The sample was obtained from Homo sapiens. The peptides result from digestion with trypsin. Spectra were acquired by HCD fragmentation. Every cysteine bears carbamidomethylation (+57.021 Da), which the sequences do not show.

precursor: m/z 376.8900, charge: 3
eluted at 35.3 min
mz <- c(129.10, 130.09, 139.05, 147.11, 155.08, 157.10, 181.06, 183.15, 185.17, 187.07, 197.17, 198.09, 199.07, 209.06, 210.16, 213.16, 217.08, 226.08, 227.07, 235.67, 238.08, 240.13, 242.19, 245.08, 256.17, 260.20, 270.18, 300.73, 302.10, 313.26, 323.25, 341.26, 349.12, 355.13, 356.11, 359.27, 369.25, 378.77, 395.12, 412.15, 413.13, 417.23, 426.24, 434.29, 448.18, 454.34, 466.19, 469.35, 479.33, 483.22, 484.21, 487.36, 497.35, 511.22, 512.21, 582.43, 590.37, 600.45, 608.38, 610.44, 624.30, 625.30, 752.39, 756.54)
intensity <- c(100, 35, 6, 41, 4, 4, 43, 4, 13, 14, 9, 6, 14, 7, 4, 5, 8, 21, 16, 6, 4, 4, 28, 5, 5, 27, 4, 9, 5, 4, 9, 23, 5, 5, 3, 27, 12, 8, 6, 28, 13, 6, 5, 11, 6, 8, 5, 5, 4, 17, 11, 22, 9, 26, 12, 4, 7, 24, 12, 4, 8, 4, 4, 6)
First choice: QDEGVLKVIK - 90%
PTMs: none
Intensity explained: 70%
Bond coverage: 6 of 9
Source protein: Peptidyl-prolyl cis-trans isomerase FKBP4 (FKBP4, Q02790)
Measured neutral mass: 1127.648 Da
Residues whose order the peaks leave open: Q1-E3, G4-V5
Identified fragments:
- y1-18, 129.10
- y1-17, 130.09
- y1, 147.11
- int. GV, 157.10
- int. VL-28, 185.17
- int. EG, 187.07
- int. VL, 213.16
- int. DE-28, 217.08
- b2-18, 226.08
- b2-17, 227.07
- y4-17^2, 235.67
- y2-18, 242.19
- int. DE, 245.08
- y2, 260.20
- int. GVL, 270.18
- y5^2, 300.73
- int. DEG, 302.10
- y3-18, 341.26
- b3-18, 355.13
- b3-17, 356.11
- y3, 359.27
- y7^2, 378.77
- b4-18, 412.15
- b4-17, 413.13
- b8-18^2, 426.24
- y8-18^2, 434.29
- int. LKVI, 454.34
- y4-18, 469.35
- y4, 487.36
- b5-18, 511.22
- y5, 600.45
- b6-18, 624.30
- b7-18, 752.39
- y7, 756.54